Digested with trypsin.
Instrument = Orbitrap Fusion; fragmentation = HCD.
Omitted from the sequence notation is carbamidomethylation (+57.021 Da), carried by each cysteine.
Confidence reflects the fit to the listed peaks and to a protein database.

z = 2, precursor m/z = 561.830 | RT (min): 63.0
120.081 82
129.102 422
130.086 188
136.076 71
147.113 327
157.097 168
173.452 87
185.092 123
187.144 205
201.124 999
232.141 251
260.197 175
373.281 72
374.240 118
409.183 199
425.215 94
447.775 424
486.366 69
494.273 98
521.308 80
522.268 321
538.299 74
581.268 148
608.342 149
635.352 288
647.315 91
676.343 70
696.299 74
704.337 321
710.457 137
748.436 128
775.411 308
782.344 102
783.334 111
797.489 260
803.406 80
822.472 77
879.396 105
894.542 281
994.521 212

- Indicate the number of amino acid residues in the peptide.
  It has 10 residues.

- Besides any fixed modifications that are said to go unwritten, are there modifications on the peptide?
  No reportable modification.

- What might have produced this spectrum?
  1. DIPSSHIILK (0.99)

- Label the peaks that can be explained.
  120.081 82 ?
129.102 422 y1-H2O
130.086 188 y1-NH3
136.076 71 ?
147.113 327 y1
157.097 168 ?
173.452 87 ?
185.092 123 ?
187.144 205 ?
201.124 999 a2
232.141 251 ?
260.197 175 y2
373.281 72 y3
374.240 118 ?
409.183 199 internal-PSSH
425.215 94 internal-SSHI
447.775 424 y8++
486.366 69 y4
494.273 98 ?
521.308 80 ?
522.268 321 internal-PSSHI
538.299 74 ?
581.268 148 ?
608.342 149 ?
635.352 288 internal-PSSHII
647.315 91 ?
676.343 70 ?
696.299 74 ?
704.337 321 ?
710.457 137 y6
748.436 128 ?
775.411 308 ?
782.344 102 ?
783.334 111 ?
797.489 260 y7
803.406 80 ?
822.472 77 ?
879.396 105 ?
894.542 281 y8
994.521 212 ?